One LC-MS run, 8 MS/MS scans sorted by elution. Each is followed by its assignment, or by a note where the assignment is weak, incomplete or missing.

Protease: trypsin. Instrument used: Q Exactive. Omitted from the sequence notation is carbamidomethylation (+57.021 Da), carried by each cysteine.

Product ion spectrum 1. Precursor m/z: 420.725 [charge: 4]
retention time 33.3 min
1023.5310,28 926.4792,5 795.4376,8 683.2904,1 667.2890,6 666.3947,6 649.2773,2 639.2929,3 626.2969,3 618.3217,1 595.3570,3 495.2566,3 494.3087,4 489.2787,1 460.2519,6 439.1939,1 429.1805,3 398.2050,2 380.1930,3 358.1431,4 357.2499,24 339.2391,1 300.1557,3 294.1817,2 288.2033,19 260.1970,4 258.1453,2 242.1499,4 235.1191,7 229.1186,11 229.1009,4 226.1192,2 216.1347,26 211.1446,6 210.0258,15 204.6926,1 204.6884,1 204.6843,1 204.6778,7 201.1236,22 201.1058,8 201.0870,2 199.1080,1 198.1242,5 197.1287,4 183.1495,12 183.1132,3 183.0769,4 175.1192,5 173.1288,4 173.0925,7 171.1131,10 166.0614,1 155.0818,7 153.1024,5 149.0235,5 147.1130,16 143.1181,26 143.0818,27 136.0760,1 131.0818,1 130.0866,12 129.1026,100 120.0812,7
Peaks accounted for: 147.1130 [y1 +K]; 260.1970 [y2 +I]; 357.2499 [y3 +P]; 494.3087 [y4 +H]; 595.3570 [y5 +T]; 666.3947 [y6 +A]; 795.4376 [y7 +E]; 926.4792 [y8 +M]; 1023.5310 [y9 +P]; 143.0818 [b2 +AA]; 242.1499 [b3 +V]; 129.1026 [y1-H2O]; 130.0866 [y1-NH3]; 339.2391 [y3-H2O]; 300.1557 [AVE internal]; 358.1431 [PME internal]; 429.1805 [PMEA internal]; 439.1939 [EATH internal]; 667.2890 [PMEATH internal]
Top hit: AAVEASKPMEATHPIK
Match confidence: 0.99
Other possibilities: none
Chemical formula: C73H122N20O23S
Explained intensity: 49%
Cleavages seen: 11 of 15

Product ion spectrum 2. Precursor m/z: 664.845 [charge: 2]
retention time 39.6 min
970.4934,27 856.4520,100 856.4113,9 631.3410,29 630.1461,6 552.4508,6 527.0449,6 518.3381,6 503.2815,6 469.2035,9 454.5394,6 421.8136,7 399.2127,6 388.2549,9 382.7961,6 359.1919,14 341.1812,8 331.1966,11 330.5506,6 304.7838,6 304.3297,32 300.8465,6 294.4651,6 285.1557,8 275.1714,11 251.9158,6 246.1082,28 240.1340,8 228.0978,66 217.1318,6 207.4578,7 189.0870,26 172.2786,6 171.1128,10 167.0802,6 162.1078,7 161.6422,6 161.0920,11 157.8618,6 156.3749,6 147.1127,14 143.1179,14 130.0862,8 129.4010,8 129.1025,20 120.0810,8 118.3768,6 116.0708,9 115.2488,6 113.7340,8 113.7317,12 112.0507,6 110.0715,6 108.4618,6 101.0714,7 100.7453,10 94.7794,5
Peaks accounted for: 147.1127 [y1 +K]; 275.1714 [y2 +Q]; 388.2549 [y3 +L]; 503.2815 [y4 +D]; 631.3410 [y6 +GA]; 856.4520 [y8 +PQ]; 970.4934 [y9 +N]; 189.0870 [b2 +ST]; 246.1082 [b3 +G]; 359.1919 [b4 +L]; 129.1025 [y1-H2O]; 130.0862 [y1-NH3]; 228.0978 [b3-H2O]; 341.1812 [b4-H2O]; 161.0920 [a2]; 331.1966 [a4]; 143.1179 [GL-CO internal]; 171.1128 [GL internal]; 285.1557 [GLN internal]; 469.2035 [PQGAD internal]; 101.0714 [Imm-Q]
Top hit: STGLNPQGADLQK
Match confidence: 0.99
Other possibilities: none
Chemical formula: C55H93N17O21
Explained intensity: 62%
Cleavages seen: 9 of 12

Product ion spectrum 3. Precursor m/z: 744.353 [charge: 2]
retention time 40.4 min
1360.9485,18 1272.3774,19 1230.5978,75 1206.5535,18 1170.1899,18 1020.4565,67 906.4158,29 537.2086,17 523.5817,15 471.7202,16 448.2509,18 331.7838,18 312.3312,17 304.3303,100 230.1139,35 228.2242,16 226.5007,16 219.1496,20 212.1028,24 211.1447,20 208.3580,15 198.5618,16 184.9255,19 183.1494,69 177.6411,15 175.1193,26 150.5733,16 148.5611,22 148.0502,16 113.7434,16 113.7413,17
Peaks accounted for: 175.1193 [y1 +R]; 448.2509 [y4 +SSV]; 906.4158 [y8]; 1020.4565 [y9 +N]; 1230.5978 [y11 +PL]; 230.1139 [a2]
Top hit: QEPLNAEEESSVR
Match confidence: 0.90
Other possibilities: none
Chemical formula: C60H98N18O26
Explained intensity: 31%
Cleavages seen: 5 of 12

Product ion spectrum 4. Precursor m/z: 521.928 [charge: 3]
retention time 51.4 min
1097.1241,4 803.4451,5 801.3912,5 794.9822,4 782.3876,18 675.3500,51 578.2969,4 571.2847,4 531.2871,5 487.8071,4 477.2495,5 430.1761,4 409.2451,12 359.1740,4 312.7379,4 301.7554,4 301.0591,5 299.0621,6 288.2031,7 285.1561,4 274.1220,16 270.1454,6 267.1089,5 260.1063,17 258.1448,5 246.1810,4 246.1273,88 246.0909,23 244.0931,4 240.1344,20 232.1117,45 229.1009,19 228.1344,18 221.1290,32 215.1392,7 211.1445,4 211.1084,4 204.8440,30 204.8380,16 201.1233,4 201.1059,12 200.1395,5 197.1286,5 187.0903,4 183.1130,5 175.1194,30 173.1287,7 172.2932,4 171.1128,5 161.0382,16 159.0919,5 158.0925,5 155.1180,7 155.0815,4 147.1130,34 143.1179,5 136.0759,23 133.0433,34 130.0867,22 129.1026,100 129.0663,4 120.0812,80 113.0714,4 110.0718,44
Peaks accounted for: 147.1130 [y1 +K]; 246.1810 [y2 +V]; 477.2495 [y4 +AC]; 578.2969 [y5 +T]; 675.3500 [y6 +P]; 803.4451 [y7 +K]; 274.1220 [b2 +CI]; 129.1026 [y1-H2O]; 130.0867 [y1-NH3]; 133.0433 [a1]; 246.1273 [a2]; 782.3876 [precursor++]; 270.1454 [PTA internal]; 359.1740 [IMN internal]; 430.1761 [PTAC internal]
Top hit: CIMNLEKPTACVK
Match confidence: 0.99
Other possibilities: none
Chemical formula: C65H114N18O20S3
Explained intensity: 40%
Cleavages seen: 7 of 12

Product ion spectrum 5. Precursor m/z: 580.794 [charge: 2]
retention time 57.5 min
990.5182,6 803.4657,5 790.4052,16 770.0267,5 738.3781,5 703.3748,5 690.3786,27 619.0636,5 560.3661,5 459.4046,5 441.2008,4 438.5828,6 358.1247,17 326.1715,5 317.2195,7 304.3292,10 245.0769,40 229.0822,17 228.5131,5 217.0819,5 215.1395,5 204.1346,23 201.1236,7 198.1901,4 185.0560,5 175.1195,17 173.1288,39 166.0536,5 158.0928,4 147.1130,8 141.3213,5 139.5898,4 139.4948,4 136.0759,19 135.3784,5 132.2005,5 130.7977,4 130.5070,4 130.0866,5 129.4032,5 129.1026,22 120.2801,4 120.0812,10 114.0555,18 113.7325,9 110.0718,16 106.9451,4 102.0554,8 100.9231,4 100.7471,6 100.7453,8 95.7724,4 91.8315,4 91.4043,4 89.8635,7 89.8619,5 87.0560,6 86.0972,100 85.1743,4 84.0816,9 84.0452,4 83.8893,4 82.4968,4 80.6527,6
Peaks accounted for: 147.1130 [y1 +K]; 204.1346 [y2 +G]; 317.2195 [y3 +I]; 690.3786 [y7]; 803.4657 [y8 +L]; 114.0555 [b1 +[+42.0106]-A]; 229.0822 [b2 +D]; 358.1247 [b3 +E]; 129.1026 [y1-H2O]; 130.0866 [y1-NH3]; 84.0452 [Imm-E-H2O]; 84.0816 [Imm-K-NH3]; 86.0972 [Imm-L/I]; 87.0560 [Imm-N]; 102.0554 [Imm-E]
Top hit: [+42.0106]-ADELTSNAIGK
Match confidence: 0.99
Other possibilities: none
Chemical formula: C48H81N13O20
Explained intensity: 43%
Cleavages seen: 7 of 10

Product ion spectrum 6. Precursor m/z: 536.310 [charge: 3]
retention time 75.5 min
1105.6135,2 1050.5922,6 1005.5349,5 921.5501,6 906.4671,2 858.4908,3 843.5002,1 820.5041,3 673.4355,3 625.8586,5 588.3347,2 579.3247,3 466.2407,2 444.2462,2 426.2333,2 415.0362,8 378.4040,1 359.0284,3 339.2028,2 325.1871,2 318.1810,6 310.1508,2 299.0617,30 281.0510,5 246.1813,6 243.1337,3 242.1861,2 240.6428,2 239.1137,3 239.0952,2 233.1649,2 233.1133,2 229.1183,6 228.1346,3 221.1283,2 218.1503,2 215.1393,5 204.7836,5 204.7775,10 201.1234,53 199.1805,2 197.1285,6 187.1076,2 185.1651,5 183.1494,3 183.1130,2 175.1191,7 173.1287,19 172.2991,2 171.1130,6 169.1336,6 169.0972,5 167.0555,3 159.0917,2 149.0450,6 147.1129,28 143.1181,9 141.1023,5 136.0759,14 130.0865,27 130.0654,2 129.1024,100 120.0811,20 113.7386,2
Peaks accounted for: 147.1129 [y1 +K]; 246.1813 [y2 +V]; 173.1287 [y3++ +V]; 673.4355 [y6 +TRA]; 820.5041 [y7 +F]; 921.5501 [y8 +T]; 1050.5922 [y9 +E]; 625.8586 [y11++ +SI]; 229.1183 [b2 +DL]; 444.2462 [b4 +KS]; 129.1024 [y1-H2O]; 130.0865 [y1-NH3]; 339.2028 [b3-H2O]; 426.2333 [b4-H2O]; 201.1234 [a2]; 120.0811 [Imm-F]
Top hit: DLKSIETFTRAVVK
Match confidence: 0.99
Other possibilities: none
Chemical formula: C72H123N19O22
Explained intensity: 58%
Cleavages seen: 10 of 13

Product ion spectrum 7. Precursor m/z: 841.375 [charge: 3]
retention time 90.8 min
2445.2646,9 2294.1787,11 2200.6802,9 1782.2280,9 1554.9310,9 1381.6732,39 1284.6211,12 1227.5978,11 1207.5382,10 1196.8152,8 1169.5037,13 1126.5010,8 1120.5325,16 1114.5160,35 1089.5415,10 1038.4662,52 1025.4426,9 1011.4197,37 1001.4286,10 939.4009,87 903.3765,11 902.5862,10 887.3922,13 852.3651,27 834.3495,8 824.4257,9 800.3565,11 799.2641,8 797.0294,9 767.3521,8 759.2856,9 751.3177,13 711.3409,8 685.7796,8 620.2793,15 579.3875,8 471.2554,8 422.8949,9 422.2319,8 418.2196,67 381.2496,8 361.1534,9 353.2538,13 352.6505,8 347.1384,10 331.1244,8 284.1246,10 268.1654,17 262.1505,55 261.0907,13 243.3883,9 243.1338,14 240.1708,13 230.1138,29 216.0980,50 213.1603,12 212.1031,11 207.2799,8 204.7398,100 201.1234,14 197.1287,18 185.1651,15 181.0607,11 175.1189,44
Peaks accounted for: 175.1189 [y1 +R]; 418.2196 [y3 +GW]; 620.2793 [y5 +SD]; 751.3177 [y6 +M]; 852.3651 [y7 +T]; 939.4009 [y8 +S]; 1038.4662 [y9 +V]; 1169.5037 [y10 +M]; 213.1603 [b2 +VL]; 767.3521 [b6]; 1011.4197 [b8 +DE]; 834.3495 [y7-H2O]; 1207.5382 [b10-H2O]; 185.1651 [a2]; 361.1534 [TQM internal]
Top hit: VLQCHEDELTQMVSTMSDGWR
Match confidence: 0.99
Other possibilities: none
Chemical formula: C104H164N30O37S3
Explained intensity: 36%
Cleavages seen: 11 of 20

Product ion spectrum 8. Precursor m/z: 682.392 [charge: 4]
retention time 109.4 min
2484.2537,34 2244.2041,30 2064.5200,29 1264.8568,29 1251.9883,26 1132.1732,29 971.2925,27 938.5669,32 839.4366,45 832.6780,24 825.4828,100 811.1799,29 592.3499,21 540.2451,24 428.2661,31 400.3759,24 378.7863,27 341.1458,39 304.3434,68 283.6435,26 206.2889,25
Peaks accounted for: 825.4828 [y8]; 938.5669 [y9 +L]; 592.3499 [y16+++]; 428.2661 [b3 +KWL]; 839.4366 [b8]; 341.1458 [PAGD internal]
Top hit: KWLPAGDALLQMITIHLPSPVVAQK
Match confidence: 0.60
Other possibilities: other [0.40]